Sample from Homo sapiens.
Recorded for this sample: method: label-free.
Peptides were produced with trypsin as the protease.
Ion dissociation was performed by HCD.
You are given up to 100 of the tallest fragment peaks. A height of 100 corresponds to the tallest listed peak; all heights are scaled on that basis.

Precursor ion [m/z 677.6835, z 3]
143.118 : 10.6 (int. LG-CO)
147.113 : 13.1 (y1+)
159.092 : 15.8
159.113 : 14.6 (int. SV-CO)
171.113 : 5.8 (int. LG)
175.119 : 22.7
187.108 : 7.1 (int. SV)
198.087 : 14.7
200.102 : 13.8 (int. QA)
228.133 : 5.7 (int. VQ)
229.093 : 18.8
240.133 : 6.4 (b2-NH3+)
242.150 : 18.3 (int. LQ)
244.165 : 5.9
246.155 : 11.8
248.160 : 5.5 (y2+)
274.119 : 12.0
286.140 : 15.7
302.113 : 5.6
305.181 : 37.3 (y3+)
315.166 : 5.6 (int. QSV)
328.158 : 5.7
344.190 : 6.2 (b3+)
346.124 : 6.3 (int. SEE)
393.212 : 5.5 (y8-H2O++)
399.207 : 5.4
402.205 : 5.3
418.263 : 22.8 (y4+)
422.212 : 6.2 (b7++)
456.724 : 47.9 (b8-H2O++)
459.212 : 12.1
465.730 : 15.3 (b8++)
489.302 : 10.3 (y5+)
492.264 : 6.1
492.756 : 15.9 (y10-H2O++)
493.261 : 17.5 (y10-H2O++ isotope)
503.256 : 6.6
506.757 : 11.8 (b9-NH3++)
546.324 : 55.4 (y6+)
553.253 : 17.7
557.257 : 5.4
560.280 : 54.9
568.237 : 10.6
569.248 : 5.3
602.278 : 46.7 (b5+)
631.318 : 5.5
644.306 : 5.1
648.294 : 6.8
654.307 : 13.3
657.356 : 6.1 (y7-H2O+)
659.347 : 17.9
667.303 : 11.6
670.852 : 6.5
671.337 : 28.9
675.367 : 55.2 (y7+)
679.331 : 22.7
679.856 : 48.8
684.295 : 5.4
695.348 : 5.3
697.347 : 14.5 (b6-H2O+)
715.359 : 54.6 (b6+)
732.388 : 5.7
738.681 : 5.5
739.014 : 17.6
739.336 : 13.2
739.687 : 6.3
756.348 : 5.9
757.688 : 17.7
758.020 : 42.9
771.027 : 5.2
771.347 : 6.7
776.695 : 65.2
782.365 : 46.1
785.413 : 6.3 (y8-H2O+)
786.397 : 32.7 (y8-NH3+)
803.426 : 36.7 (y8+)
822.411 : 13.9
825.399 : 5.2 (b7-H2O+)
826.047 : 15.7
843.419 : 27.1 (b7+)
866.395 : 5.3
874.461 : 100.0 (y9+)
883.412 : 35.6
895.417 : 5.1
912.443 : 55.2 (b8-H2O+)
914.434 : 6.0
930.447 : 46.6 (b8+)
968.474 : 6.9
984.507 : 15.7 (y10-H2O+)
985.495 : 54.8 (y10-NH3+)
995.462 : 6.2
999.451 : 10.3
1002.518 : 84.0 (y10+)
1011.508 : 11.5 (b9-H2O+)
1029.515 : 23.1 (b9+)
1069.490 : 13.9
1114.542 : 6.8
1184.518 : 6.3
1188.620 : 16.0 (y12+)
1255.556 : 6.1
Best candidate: KQSEELQSVQAQEGALGTK (confidence 0.99)
Modified residues: none | Chemical formula: C84H143N25O33 | Theoretical neutral mass: 2030.0280 Da | Mass error: +0.3 ppm | Share of listed intensity explained: 57% | Cleavages seen: 15 of 18 | Protein: Centromere protein O (CENPO, Q9BU64) | Location: 33-51 | Organism: Homo sapiens | Neutral mass: 2030.029 Da | Residues whose order the peaks leave open: K1-S3